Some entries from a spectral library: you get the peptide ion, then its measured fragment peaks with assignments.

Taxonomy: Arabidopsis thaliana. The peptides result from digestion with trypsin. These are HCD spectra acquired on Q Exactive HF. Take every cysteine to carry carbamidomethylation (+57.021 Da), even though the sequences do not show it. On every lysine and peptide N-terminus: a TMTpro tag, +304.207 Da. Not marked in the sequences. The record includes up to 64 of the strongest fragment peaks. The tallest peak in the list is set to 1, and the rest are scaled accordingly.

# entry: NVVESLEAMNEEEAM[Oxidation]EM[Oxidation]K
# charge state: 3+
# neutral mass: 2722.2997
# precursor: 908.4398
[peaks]
102.055   0.19 Imm-E;
104.053   0.14 Imm-M;
138.055   0.08;
155.081   0.10;
175.090   0.08;
197.128   0.07;
199.071   0.09;
201.087   0.09 internal EA;
201.123   0.09 internal SL;
226.082   0.09 internal NE-H2O;
230.170   0.20;
241.082   0.12 internal EE-H2O;
243.134   0.14 internal LE;
244.093   0.28 internal NE;
245.077   0.08;
259.093   0.10 internal EE;
277.086   0.08 internal M[Oxidation]E;
301.770   0.16;
301.791   0.09;
305.214   0.21 whole tag;
309.200   0.16;
330.130   0.07 internal EEA;
330.165   0.11 internal ESL;
373.135   0.09 internal NEE;
373.722   0.26;
388.287   0.20;
408.233   0.41;
417.238   0.27;
419.256   0.26 b1;
441.236   0.08;
451.319   1.00 y1;
464.775   0.39;
473.779   0.14;
490.329   0.12 a2;
518.326   0.72 b2;
534.357   0.45 y2-CH4SO;
538.303   0.21;
573.818   0.13;
598.355   0.30 y2;
617.393   0.70 b3;
645.387   0.10;
663.399   0.38 y3-CH4SO;
709.388   0.08 y3-H2O;
727.398   0.32 y3;
746.435   0.93 b4;
760.887   0.13;
810.436   0.20 y4-CH4SO;
815.458   0.62 b5-H2O;
817.478   0.19;
833.467   0.82 b5;
874.442   0.13 y4;
881.471   0.25 y5-CH4SO;
918.565   0.08;
928.543   0.13 b6-H2O;
945.481   0.17;
946.560   0.27 b6;
1010.528   0.12;
1075.596   0.69 b7;
1076.614   0.18;
1139.567   0.08;
1146.657   0.45;
1277.702   0.14;
1391.729   0.08 b10;
1520.773   0.08 b11
END
Confidence: 99%

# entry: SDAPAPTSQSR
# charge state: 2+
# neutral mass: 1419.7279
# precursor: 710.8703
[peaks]
101.606   0.05;
112.087   0.03 Imm-R-NH3;
140.510   0.02;
140.622   0.03;
140.733   0.02;
158.093   0.04 y1-NH3;
175.119   0.12 y1;
199.108   0.03 internal PT;
216.098   0.02 internal SQ;
230.170   0.11;
245.125   0.03 y2-NH3;
262.151   0.03 y2;
305.215   0.04 whole tag;
364.253   0.02 a1;
392.247   0.06 b1;
414.198   0.03 internal PTSQ;
460.214   0.02 y4-NH3;
477.243   0.03 y4;
507.274   0.40 b2;
550.315   0.03 a3;
578.311   0.17 b3;
615.310   0.04;
630.342   0.03;
658.316   0.10 y6-NH3;
675.341   0.12 y6;
683.403   0.04;
688.857   0.03;
692.398   0.03;
701.866   0.07 prec-H2O++;
718.406   0.05 a5;
746.400   0.25 b5;
826.405   0.04 y8-NH3;
843.431   0.25 y8;
870.445   0.03;
896.455   0.04 y9-H2O;
897.442   0.05 y9-NH3;
914.319   0.02;
914.371   0.03;
914.468   1.00 y9;
1029.492   0.06 y10;
1030.512   0.02;
1116.528   0.04;
1173.574   0.02;
1191.572   0.09;
1192.597   0.02;
1243.582   0.04;
1244.610   0.03;
1245.589   0.05;
1246.591   0.09;
1247.595   0.10;
1248.596   0.12;
1260.601   0.14;
1261.598   0.20;
1263.608   0.35;
1264.454   0.03;
1264.611   0.46;
1265.458   0.03;
1265.615   0.63;
1290.626   0.02;
1291.630   0.02;
1292.608   0.03;
1293.645   0.02;
1294.621   0.03;
1295.646   0.03
END
Confidence: 99%

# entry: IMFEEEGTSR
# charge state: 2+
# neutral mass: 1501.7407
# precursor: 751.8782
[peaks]
102.055   0.07 Imm-E;
110.072   0.04;
112.087   0.08 Imm-R-NH3;
115.087   0.03;
116.071   0.04;
120.081   0.08 Imm-F;
136.076   0.05;
149.734   0.05;
149.845   0.03;
158.092   0.11 y1-NH3;
175.119   0.29 y1;
230.170   0.16;
232.177   0.05;
241.082   0.03;
245.125   0.09 y2-NH3;
259.092   0.04;
262.151   0.06 y2;
277.118   0.05;
279.116   0.03;
305.214   0.18 whole tag;
322.187   0.04;
363.196   0.03 y3;
390.303   0.19 a1;
403.192   0.05 y4-NH3;
408.158   0.05 internal MFE;
418.298   0.30 b1;
420.220   0.45 y4;
451.320   0.08;
531.252   0.04 y5-H2O;
537.202   0.03 internal MFEE;
549.263   0.26 y5;
549.338   0.17 b2;
668.413   0.03 a3;
678.305   0.22 y6;
696.407   0.13 b3;
742.871   0.05 prec-H2O++;
807.349   0.06 y7;
825.450   0.15 b4;
954.396   0.10;
954.512   0.09;
955.495   0.03;
1073.535   0.03;
1083.540   0.06 b6;
1085.455   0.27 y9;
1140.554   0.03 b7;
1198.540   0.06;
1255.560   0.05;
1271.586   0.03;
1273.583   0.12;
1302.595   0.04;
1303.604   0.04;
1325.586   0.07;
1327.592   0.07;
1328.598   0.09;
1329.606   0.15;
1330.606   0.19;
1342.610   0.25;
1343.607   0.34;
1345.619   0.41;
1346.623   0.67;
1347.628   1.00;
1372.612   0.04;
1374.622   0.05;
1375.622   0.06
END
Confidence: 99%

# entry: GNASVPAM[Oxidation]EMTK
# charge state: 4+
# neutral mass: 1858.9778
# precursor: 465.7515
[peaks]
101.072   0.05;
102.055   0.05 Imm-E;
110.072   0.17;
114.092   0.03;
120.081   1.00;
136.076   0.06;
138.055   0.03;
141.102   0.06;
142.086   0.03;
169.097   0.10;
175.119   0.05;
181.061   0.06;
183.149   0.03;
186.092   0.03;
197.129   0.03;
199.072   0.11;
207.113   0.11;
217.082   0.06;
230.171   0.10;
235.108   0.04;
249.124   0.21;
273.135   0.04;
277.085   0.03;
300.135   0.05;
300.159   0.06;
305.214   0.21 whole tag;
308.673   0.03;
316.133   0.06;
318.145   0.07;
323.226   0.02;
336.156   0.14;
346.140   0.03;
348.257   0.03;
362.236   0.06 b1;
376.252   0.27;
388.288   0.14;
392.246   0.04;
404.283   0.03;
420.241   0.02;
445.175   0.06;
450.317   0.02;
451.320   0.42 y1;
461.304   0.03;
475.320   0.17;
476.279   0.13 b2;
477.265   0.02;
519.321   0.03 a3;
532.342   0.03;
547.316   0.08 b3;
548.375   0.04;
552.368   0.13 y2;
562.352   0.03;
564.404   0.04;
566.347   0.18;
589.363   0.10;
590.347   0.04;
601.400   0.02;
616.337   0.13 b4-H2O;
631.393   0.06;
634.347   0.11 b4;
679.431   0.03;
683.408   0.04 y3;
717.423   0.05;
733.416   0.03 b5
END
Confidence: 95%

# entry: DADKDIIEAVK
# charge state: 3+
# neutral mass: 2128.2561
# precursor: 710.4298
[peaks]
101.072   0.08;
102.055   0.07 Imm-E;
136.076   0.22;
158.093   0.10;
173.150   0.07;
175.119   0.58;
230.170   0.66;
232.177   0.17;
246.157   0.07;
305.214   0.42 whole tag;
357.190   0.07;
376.250   0.10;
376.286   0.27;
388.231   0.08;
388.288   0.13;
394.746   0.07;
404.283   0.47;
420.242   0.17 b1;
451.320   0.64 y1;
475.320   0.24;
550.389   0.18 y2;
577.321   0.36 b5++;
588.404   0.16;
606.306   0.18 b3;
621.426   0.18 y3;
630.357   0.08;
633.862   0.15 b6++;
664.358   0.10;
690.404   0.11 b7++;
704.348   0.42;
717.447   0.22;
750.473   0.13 y4;
754.927   0.13 b8++;
763.427   0.11;
788.484   0.19;
790.446   0.10 b9++;
833.393   0.14;
857.506   0.08;
863.552   0.09 y5;
946.476   0.18;
948.514   0.17;
976.637   0.07 y6;
985.558   0.10;
986.041   0.08;
986.549   0.14;
987.547   0.28;
998.517   0.09;
1017.514   0.55;
1116.582   0.11;
1191.624   0.18;
1243.632   0.08;
1245.637   0.07;
1246.645   0.11;
1248.647   0.13;
1260.657   0.61;
1262.663   0.54;
1263.666   0.83;
1264.666   0.97;
1265.672   1.00;
1292.658   0.07;
1814.959   0.07;
1816.970   0.09;
1818.975   0.13;
1820.970   0.10
END
Confidence: 99%

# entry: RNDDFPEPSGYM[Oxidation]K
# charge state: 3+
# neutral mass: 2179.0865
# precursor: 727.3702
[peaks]
120.081   0.11 Imm-F;
136.076   0.20 Imm-Y;
157.097   0.10 internal PS-CO;
185.092   0.09 internal PS;
193.098   0.05;
199.108   0.06 internal PE-CO;
224.103   0.06 internal PSG-H2O;
227.103   0.12 internal PE;
230.171   0.17;
232.177   0.05;
242.114   0.10 internal PSG;
267.682   0.06;
276.216   0.07;
305.214   0.13 whole tag;
345.697   0.25 b3++;
348.257   0.06;
367.218   0.12;
376.288   0.06;
377.182   0.15;
388.288   0.10;
394.204   0.06 b4-H2O++;
403.210   1.00 b4++;
405.177   0.05 internal PSGY;
451.320   0.46 y1;
461.315   0.05 b1;
462.747   0.09;
469.767   0.09 y6-CH4SO++;
476.745   0.15 b5++;
501.767   0.11 y6++;
525.271   0.18 b6++;
534.358   0.40 y2-CH4SO;
575.795   0.24;
589.792   0.37 b7++;
598.356   0.14 y2;
638.319   0.06 b8++;
645.281   0.05;
646.278   0.05;
648.288   0.06;
649.290   0.09;
650.295   0.12;
681.835   0.06 b9++;
690.385   0.18 b3;
697.420   0.10 y3-CH4SO;
706.037   0.11 prec-CH4SO+++;
710.345   0.11 b10++;
754.442   0.20 y4-CH4SO;
777.879   0.16;
783.410   0.05;
788.386   0.23 b4-NH3;
805.412   0.75 b4;
818.441   0.07 y4;
841.474   0.19 y5-CH4SO;
905.473   0.05 y5;
935.455   0.14 b5-NH3;
938.527   0.32 y6-CH4SO;
952.481   0.18 b5;
978.984   0.07;
980.992   0.16;
1002.526   0.09 y6;
1023.458   0.07;
1150.581   0.25 a7;
1161.551   0.06 b7-NH3;
1164.624   0.05 y8-CH4SO;
1178.576   0.26 b7
END
Confidence: 99%